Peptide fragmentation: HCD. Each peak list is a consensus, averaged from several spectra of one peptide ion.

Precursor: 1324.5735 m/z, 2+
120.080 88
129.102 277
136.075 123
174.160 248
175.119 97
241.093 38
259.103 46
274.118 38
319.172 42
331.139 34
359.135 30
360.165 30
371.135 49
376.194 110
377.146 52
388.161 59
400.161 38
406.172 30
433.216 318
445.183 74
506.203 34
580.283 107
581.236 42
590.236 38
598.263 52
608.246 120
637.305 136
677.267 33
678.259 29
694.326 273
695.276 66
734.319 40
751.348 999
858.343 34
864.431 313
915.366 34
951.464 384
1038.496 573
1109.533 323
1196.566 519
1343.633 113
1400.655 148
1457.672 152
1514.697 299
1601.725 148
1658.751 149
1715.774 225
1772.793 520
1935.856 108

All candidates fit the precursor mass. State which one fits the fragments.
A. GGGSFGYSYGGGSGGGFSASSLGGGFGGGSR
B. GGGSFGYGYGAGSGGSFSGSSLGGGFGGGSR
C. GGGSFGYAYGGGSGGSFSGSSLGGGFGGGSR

A.

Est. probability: 99%
Explained peaks:
imm(F) 120.080
imm(Y) 136.075
y1 175.119
b4-H2O 241.093
b4 259.103
y3 319.172
y4 376.194
b5-H2O 388.161
b5 406.172
y5 433.216
b6-H2O 445.183
y6 580.283
b7-H2O 608.246
y7 637.305
y8 694.326
b8-H2O 695.276
y9-NH3 734.319
y9 751.348
b9-H2O 858.343
y10 864.431
b10-H2O 915.366
y11 951.464
y12 1038.496
y13 1109.533
y14 1196.566
y15 1343.633
y16 1400.655
y17 1457.672
y18 1514.697
y19 1601.725
y20 1658.751
y21 1715.774
y22 1772.793
y23 1935.856